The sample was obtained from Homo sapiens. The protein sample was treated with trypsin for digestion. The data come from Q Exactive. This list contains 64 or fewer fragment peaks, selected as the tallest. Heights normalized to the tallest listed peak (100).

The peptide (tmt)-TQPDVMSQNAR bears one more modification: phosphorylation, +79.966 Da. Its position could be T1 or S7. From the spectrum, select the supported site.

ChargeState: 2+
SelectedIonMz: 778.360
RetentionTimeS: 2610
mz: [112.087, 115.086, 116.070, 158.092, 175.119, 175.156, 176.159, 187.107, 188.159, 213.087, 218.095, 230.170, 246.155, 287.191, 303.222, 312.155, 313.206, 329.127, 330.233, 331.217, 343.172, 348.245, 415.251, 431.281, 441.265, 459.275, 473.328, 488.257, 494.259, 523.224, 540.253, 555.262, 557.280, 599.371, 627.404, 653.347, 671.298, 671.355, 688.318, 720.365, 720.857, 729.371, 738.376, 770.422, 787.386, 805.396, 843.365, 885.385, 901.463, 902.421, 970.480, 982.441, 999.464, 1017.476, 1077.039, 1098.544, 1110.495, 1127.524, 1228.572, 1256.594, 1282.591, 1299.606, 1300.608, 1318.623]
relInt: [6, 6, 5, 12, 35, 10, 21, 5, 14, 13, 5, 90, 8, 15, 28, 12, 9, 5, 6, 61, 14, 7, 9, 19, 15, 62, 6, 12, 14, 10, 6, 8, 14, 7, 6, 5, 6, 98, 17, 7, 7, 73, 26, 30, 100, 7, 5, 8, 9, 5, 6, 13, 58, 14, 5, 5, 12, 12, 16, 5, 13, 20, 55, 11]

Result: site S7, (tmt)-TQPDVMS(ph)QNAR. There is a fit between b1+ at 331.217, b2+ at 459.275 and b4+ at 671.355 and S7, and none between b1+ at 331.217, b2+ at 459.275 and b4+ at 671.355 and T1.

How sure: 0.99
Peak annotations:
m/z 175.119: y1+
m/z 246.155: y2+
m/z 488.257: y4+
m/z 331.217: b1+
m/z 459.275: b2+
m/z 671.355: b4+
m/z 770.422: b5+
m/z 901.463: b6+
m/z 158.092: y1-NH3+
m/z 343.172: y3-NH3+
m/z 557.280: y5-H3PO4+
m/z 688.318: y6-H3PO4+
m/z 787.386: y7-H3PO4+
m/z 902.421: y8-H3PO4+
m/z 999.464: y9-H3PO4+
m/z 1127.524: y10-H3PO4+
m/z 441.265: b2-H2O+
m/z 653.347: b4-H2O+
m/z 970.480: b7-H3PO4+
m/z 1098.544: b8-H3PO4+
m/z 303.222: a1+
m/z 431.281: a2+
m/z 729.371: prec-H3PO4++
m/z 213.087: int. PD
m/z 312.155: int. PDV
m/z 112.087: immonium R-NH3
m/z 230.170: whole tag